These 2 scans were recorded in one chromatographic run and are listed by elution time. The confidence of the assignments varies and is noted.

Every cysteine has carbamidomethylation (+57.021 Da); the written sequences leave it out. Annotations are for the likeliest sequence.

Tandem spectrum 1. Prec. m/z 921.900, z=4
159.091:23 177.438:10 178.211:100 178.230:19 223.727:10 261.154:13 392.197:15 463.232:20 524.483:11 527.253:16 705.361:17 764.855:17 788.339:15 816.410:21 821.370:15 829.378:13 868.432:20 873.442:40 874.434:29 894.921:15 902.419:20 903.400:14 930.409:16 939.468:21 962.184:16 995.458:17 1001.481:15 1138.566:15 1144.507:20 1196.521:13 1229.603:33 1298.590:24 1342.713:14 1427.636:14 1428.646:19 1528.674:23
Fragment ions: no assignments
Ranked matches: unidentified

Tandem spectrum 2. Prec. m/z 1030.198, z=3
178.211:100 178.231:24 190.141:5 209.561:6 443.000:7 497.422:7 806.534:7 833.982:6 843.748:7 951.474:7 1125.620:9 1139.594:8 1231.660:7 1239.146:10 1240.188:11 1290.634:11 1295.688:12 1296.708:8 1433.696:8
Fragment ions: no assignments
Ranked matches: none found

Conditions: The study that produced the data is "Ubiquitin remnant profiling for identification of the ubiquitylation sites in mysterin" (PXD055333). The sample is from Homo sapiens. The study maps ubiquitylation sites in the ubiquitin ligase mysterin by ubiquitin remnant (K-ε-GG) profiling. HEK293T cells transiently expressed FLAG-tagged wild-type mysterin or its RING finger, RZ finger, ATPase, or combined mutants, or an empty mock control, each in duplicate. The protein sample was treated with trypsin for digestion. Instrument: Orbitrap Fusion Lumos (fragmentation by HCD).